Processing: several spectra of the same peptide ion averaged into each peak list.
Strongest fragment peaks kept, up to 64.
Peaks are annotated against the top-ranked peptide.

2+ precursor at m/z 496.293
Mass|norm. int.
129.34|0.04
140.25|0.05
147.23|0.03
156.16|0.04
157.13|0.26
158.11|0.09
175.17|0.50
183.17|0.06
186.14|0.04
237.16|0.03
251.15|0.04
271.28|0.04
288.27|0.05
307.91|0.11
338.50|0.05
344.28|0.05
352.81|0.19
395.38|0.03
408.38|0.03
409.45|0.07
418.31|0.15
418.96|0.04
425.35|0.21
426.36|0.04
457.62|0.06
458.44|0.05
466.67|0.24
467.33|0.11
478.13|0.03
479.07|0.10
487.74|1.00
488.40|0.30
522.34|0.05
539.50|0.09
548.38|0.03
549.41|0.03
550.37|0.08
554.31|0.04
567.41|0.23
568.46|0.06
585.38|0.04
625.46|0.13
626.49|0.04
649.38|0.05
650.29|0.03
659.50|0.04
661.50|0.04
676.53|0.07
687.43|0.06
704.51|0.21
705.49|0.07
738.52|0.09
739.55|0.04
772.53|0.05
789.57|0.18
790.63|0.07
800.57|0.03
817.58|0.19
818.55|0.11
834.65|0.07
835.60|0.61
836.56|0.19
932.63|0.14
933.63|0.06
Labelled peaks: {"y1 +R": 175.17, "y2 +L": 288.27, "y3 +H": 425.35, "y4 +E": 554.31, "y5 +A": 625.46, "y6 +L": 738.52, "y7 +P": 835.60, "y7^2+": 418.31, "b5": 567.41, "b6 +H": 704.51, "b6^2+": 352.81, "b7 +L": 817.58, "y1-18": 157.13, "y2-17": 271.28, "y3-17": 408.38, "b2-17": 237.16, "b5-17": 550.37, "b6-17": 687.43, "b7-17": 800.57, "a1": 129.34, "a7": 789.57, "p-18^2+": 487.74, "y3 isotope": 426.36, "b5 isotope": 568.46, "y5 isotope": 626.49, "b6 isotope": 705.49, "y6 isotope": 739.55, "y7 isotope": 836.56}
Shortlist:
1. RPLAEHLR: 0.99
PTMs: none | Chemical formula: C43H74N16O11 | Cleavages seen: 7 of 7

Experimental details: Taxonomy: Zea mays. The spectra were recorded with HCD fragmentation. MS2 resolution: low (0.5 m/z tolerance).